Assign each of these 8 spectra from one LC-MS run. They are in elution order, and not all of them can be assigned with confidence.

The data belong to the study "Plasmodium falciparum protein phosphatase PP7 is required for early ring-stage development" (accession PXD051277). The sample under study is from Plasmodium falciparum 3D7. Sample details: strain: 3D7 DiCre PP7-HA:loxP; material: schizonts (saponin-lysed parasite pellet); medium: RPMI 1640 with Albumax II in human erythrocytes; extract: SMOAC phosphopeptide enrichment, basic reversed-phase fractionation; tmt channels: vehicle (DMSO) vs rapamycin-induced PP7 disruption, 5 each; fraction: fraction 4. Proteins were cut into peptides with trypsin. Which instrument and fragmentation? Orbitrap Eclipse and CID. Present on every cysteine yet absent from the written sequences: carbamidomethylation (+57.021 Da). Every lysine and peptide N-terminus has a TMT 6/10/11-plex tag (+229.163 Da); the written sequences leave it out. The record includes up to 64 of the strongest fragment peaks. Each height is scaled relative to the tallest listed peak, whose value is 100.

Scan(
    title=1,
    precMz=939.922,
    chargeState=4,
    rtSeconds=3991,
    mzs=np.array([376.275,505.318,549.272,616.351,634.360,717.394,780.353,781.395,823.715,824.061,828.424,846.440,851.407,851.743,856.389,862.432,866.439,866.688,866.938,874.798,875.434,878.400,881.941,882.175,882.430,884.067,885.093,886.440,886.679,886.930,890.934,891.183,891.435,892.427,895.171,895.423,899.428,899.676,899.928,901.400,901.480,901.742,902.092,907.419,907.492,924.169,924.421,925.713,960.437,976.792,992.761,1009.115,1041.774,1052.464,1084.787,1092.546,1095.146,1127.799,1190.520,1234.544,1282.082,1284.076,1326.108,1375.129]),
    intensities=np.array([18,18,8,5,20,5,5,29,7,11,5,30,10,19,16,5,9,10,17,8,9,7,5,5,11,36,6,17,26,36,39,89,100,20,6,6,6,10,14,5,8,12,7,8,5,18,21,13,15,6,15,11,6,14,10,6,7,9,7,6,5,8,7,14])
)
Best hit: NKNS[+79.9663]DKS[+79.9663]ETNDEEEVT[+79.9663]VEM[+15.9949]EEK
Chance of being right: 45%
Competing matches: NKNS[+79.9663]DKSET[+79.9663]NDEEEVT[+79.9663]VEM[+15.9949]EEK (25%); NKNSDKS[+79.9663]ET[+79.9663]NDEEEVT[+79.9663]VEM[+15.9949]EEK (10%); anything else (20%)
Protein's organism: Plasmodium falciparum | Measured neutral mass: 3755.659 Da
Peak annotations, taking the likeliest candidate: 376.275: y1, 505.318: y2, 634.360: y3, 781.395: y4, 1190.520: y7, 549.272: b5²⁺, 780.353: b13³⁺, 1234.544: b14²⁺, 1284.076: b15²⁺, 856.389: b15³⁺, 992.761: b18³⁺, 1041.774: b19³⁺, 1084.787: b20³⁺, 1127.799: b21³⁺, 616.351: y3-H2O, 717.394: y4-CH4SO, 846.440: y5-CH4SO, 892.427: y5-H2O, 1092.546: y7-H3PO4, 1375.129: b17-H3PO4²⁺

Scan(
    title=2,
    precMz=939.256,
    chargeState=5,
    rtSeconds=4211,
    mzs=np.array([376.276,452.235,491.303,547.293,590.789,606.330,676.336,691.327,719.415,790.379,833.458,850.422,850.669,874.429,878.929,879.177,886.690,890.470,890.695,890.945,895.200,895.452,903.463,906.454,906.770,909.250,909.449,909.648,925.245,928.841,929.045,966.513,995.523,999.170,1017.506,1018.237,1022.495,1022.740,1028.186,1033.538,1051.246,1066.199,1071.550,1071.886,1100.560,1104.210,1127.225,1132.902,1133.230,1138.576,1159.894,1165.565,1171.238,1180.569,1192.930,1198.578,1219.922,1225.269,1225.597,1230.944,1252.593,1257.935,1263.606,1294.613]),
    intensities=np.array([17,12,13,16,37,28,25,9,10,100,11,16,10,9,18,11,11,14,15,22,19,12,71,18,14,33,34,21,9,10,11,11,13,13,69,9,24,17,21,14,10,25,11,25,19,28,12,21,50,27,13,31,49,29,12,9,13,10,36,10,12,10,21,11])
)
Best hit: TSEENINYNSNNS[+79.9663]NENSVQDKKSVEEHNIDDK via the M+1 peak
Chance of being right: 30%
Competing matches: TSEENINYNSNNSNENS[+79.9663]VQDKKSVEEHNIDDK via the M+1 peak (30%); TSEENINYNSNNSNENSVQDKKS[+79.9663]VEEHNIDDK via the M+1 peak (20%); anything else (20%)
Measured neutral mass: 4691.244 Da (M+1 peak)
Peak annotations, taking the likeliest candidate: 376.276: y1, 491.303: y2, 606.330: y3, 719.415: y4, 833.458: y5, 1028.186: y20³⁺, 1066.199: y21³⁺, 1104.210: y22³⁺, 1133.230: y23³⁺, 1171.238: y24³⁺, 1225.597: y25³⁺, 1263.606: y26³⁺, 547.293: b3, 676.336: b4, 790.379: b5, 903.463: b6, 1017.506: b7, 1180.569: b8, 1294.613: b9

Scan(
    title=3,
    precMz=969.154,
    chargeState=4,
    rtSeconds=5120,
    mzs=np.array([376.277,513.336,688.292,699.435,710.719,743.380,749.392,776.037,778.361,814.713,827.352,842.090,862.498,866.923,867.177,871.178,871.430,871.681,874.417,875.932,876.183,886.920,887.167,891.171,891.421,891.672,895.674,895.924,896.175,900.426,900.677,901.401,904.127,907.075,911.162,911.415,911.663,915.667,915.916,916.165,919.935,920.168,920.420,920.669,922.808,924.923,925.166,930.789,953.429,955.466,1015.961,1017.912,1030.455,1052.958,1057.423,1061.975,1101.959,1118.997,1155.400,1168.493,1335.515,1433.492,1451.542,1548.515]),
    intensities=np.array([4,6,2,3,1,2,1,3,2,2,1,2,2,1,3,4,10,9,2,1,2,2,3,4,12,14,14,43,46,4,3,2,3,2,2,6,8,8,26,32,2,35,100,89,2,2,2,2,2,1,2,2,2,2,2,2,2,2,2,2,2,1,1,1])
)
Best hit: S[+79.9663]YQGS[+79.9663]QDYDDKESVNSS[+79.9663]S[+79.9663]QQYSVHK
Chance of being right: 35%
Competing matches: S[+79.9663]YQGS[+79.9663]QDYDDKESVNS[+79.9663]SS[+79.9663]QQYSVHK (25%); S[+79.9663]YQGS[+79.9663]QDYDDKESVNS[+79.9663]S[+79.9663]SQQYSVHK (20%); SY[+79.9663]QGS[+79.9663]QDYDDKESVNS[+79.9663]S[+79.9663]SQQYSVHK (5%); anything else (15%)
Protein's organism: Plasmodium falciparum | Measured neutral mass: 3872.587 Da
Peak annotations, taking the likeliest candidate: 376.277: y1, 513.336: y2, 699.435: y4, 862.498: y5, 827.352: y11²⁺, 776.037: y15³⁺, 907.075: y18³⁺, 688.292: b3, 1155.400: b7, 1433.492: b9, 1548.515: b10, 1017.912: b12²⁺, 778.361: y11-H3PO4²⁺, 1057.423: b7-H3PO4, 1335.515: b9-H3PO4, 1061.975: b14-H3PO4²⁺, 1101.959: b14-H2O²⁺, 1118.997: b15-H3PO4²⁺

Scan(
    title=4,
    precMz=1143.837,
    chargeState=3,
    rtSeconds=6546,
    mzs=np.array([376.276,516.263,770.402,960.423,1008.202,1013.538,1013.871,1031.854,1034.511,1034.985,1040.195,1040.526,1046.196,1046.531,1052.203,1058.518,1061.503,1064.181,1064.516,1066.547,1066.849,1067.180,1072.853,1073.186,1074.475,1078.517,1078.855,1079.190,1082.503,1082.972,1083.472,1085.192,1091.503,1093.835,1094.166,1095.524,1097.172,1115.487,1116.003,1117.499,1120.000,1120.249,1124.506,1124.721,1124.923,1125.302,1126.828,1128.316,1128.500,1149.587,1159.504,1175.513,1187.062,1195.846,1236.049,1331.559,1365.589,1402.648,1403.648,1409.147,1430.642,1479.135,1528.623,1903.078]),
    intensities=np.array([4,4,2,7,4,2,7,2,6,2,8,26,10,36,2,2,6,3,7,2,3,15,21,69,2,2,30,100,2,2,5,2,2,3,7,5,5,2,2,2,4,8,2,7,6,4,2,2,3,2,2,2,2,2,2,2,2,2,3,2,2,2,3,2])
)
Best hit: GNDNTNDTNNLS[+79.9663]S[+79.9663]AKTS[+79.9663]NIS[+79.9663]NLK
Chance of being right: 60%
Competing matches: GNDNTNDTNNLSS[+79.9663]AKT[+79.9663]S[+79.9663]NIS[+79.9663]NLK (10%); GNDNTNDTNNLS[+79.9663]S[+79.9663]AKT[+79.9663]SNIS[+79.9663]NLK (10%); GNDNTNDTNNLS[+79.9663]SAKT[+79.9663]S[+79.9663]NIS[+79.9663]NLK (10%); anything else (10%)
Protein's organism: Plasmodium falciparum | Measured neutral mass: 3428.489 Da
Peak annotations, taking the likeliest candidate: 376.276: y1, 770.402: y4, 516.263: b3, 960.423: b7, 1175.513: b9, 1402.648: b11, 1082.972: b15²⁺, 1066.547: y7-H3PO4, 1083.472: b15²⁺ iso1, 1403.648: b11 iso1

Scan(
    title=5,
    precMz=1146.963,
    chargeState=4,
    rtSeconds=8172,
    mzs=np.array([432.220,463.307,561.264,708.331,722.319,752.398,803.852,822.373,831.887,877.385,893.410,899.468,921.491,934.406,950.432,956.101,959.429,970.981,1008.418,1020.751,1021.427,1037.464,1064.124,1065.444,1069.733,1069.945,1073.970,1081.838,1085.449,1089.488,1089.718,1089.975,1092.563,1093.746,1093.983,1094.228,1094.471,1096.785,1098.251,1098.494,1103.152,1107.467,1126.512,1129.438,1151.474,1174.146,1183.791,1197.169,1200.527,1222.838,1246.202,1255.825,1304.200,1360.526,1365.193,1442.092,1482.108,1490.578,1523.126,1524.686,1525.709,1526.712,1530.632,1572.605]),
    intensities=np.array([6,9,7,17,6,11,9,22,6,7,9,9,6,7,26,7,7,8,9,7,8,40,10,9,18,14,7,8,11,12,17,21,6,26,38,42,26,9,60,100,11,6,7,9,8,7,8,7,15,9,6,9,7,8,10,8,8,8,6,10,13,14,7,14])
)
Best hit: QS[+79.9663]SVKS[+79.9663]QNNAS[+79.9663]GENFS[+79.9663]QM[+15.9949]NFYNQYSGANFEQER
Chance of being right: 30%
Competing matches: QS[+79.9663]S[+79.9663]VKSQNNAS[+79.9663]GENFS[+79.9663]QM[+15.9949]NFYNQYSGANFEQER (30%); QSS[+79.9663]VKS[+79.9663]QNNAS[+79.9663]GENFS[+79.9663]QM[+15.9949]NFYNQYSGANFEQER (15%); QS[+79.9663]S[+79.9663]VKS[+79.9663]QNNASGENFS[+79.9663]QM[+15.9949]NFYNQYSGANFEQER (5%); anything else (20%)
Measured neutral mass: 4583.823 Da
Peak annotations, taking the likeliest candidate: 432.220: y3, 561.264: y4, 708.331: y5, 822.373: y6, 893.410: y7, 950.432: y8, 1037.464: y9, 1200.527: y10, 831.887: b10²⁺, 1008.418: b13²⁺, 1065.444: b14²⁺, 1490.578: b20²⁺, 959.429: b13-H3PO4²⁺, 1089.975: b15-H3PO4²⁺, 1523.126: b21-H3PO4²⁺

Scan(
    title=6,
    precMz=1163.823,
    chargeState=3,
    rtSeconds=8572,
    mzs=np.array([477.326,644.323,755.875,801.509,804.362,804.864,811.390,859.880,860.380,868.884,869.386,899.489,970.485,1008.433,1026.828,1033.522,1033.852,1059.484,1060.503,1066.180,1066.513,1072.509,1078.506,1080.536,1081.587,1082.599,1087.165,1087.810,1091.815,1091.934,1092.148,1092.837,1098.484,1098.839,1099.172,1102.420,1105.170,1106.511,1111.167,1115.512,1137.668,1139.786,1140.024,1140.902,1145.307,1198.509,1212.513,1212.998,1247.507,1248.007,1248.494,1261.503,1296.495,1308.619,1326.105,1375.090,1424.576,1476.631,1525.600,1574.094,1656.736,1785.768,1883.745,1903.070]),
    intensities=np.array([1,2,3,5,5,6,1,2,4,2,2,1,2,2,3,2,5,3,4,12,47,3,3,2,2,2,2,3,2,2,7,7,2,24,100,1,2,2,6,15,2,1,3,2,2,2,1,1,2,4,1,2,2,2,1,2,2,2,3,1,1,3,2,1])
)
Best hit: LLYS[+79.9663]IS[+79.9663]LES[+79.9663]YDEPEHNEELDS[+79.9663]KT
Chance of being right: 65%
Competing matches: LLYS[+79.9663]IS[+79.9663]LESY[+79.9663]DEPEHNEELDS[+79.9663]KT (10%); anything else (25%)
Measured neutral mass: 3488.447 Da
Peak annotations, taking the likeliest candidate: 477.326: y2, 644.323: y3, 804.362: y11²⁺, 868.884: y12²⁺, 1574.094: y22²⁺, 899.489: b5, 1308.619: b8, 859.880: y12-H2O²⁺, 860.380: y12-NH3²⁺, 801.509: b5-H3PO4, 1081.587: b7-H3PO4, 804.864: y11²⁺ iso1, 869.386: y12²⁺ iso1, 1082.599: b7-H3PO4 iso1

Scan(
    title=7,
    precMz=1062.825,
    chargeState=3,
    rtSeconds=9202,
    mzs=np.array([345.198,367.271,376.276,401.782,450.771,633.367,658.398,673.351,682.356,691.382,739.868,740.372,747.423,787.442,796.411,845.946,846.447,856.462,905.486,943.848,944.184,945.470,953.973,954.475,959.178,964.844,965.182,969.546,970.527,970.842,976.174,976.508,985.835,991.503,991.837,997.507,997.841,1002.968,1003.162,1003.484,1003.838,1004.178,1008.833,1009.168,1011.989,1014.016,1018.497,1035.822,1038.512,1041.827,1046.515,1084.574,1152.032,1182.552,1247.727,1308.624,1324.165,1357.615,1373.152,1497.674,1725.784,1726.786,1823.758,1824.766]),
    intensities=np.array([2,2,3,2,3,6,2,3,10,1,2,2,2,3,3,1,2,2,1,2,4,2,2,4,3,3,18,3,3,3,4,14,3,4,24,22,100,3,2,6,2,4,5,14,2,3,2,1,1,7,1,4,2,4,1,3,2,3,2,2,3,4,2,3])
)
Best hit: DSLLES[+79.9663]IDM[+15.9949]S[+79.9663]VLDSNFDS[+79.9663]KK
Chance of being right: 50%
Competing matches: DSILES[+79.9663]IDM[+15.9949]S[+79.9663]VLDSNFDS[+79.9663]KK (50%)
Measured neutral mass: 3185.453 Da
Peak annotations, taking the likeliest candidate: 376.276: y1, 367.271: y2²⁺, 450.771: y3²⁺, 682.356: y7²⁺, 739.868: y8²⁺, 796.411: y9²⁺, 845.946: y10²⁺, 1002.968: y12²⁺, 345.198: b1, 658.398: b4, 787.442: b5, 1182.552: b8, 1823.758: b13, 401.782: y3-H3PO4²⁺, 633.367: y7-H3PO4²⁺, 673.351: y7-H2O²⁺, 747.423: y9-H3PO4²⁺, 953.973: y12-H3PO4²⁺, 856.462: b6-H3PO4, 969.546: b7-H3PO4, 1084.574: b8-H3PO4, 1497.674: b11-H3PO4, 1725.784: b13-H3PO4, 740.372: y8²⁺ iso1, 846.447: y10²⁺ iso1, 954.475: y12-H3PO4²⁺ iso1, 1726.786: b13-H3PO4 iso1, 1824.766: b13 iso1

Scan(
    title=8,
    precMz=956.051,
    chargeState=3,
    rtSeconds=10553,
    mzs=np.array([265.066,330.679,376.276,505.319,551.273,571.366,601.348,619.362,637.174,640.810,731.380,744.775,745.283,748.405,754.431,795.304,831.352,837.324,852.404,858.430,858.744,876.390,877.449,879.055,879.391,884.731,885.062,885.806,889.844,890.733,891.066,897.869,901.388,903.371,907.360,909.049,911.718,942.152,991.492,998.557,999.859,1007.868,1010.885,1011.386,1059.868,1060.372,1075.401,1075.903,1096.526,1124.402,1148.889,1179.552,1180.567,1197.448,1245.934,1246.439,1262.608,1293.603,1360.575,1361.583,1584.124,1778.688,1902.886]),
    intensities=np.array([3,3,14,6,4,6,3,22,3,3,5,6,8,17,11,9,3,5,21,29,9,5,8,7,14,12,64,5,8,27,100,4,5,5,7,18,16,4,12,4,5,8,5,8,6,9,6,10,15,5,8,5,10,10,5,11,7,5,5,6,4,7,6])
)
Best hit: DILS[+79.9663]NPFT[+79.9663]TS[+79.9663]S[+79.9663]YNEENEK
Chance of being right: 40%
Competing matches: DILS[+79.9663]NPFTT[+79.9663]S[+79.9663]S[+79.9663]YNEENEK (20%); DILS[+79.9663]NPFT[+79.9663]T[+79.9663]S[+79.9663]SYNEENEK (15%); DILS[+79.9663]NPFT[+79.9663]T[+79.9663]SS[+79.9663]YNEENEK (10%); anything else (15%)
Protein's organism: Plasmodium falciparum | Measured neutral mass: 2865.131 Da
Peak annotations, taking the likeliest candidate: 376.276: y1, 505.319: y2, 619.362: y3, 748.405: y4, 877.449: y5, 991.492: y6, 744.775: y9²⁺, 795.304: y10²⁺, 885.806: y11²⁺, 1007.868: y13²⁺, 571.366: b3, 852.404: b5, 1096.526: b7, 601.348: y3-H2O, 731.380: y4-NH3, 754.431: b5-H3PO4, 998.557: b7-H3PO4, 1179.552: b8-H3PO4, 1360.575: b9-H2O, 745.283: y9²⁺ iso1, 1361.583: b9-H2O iso1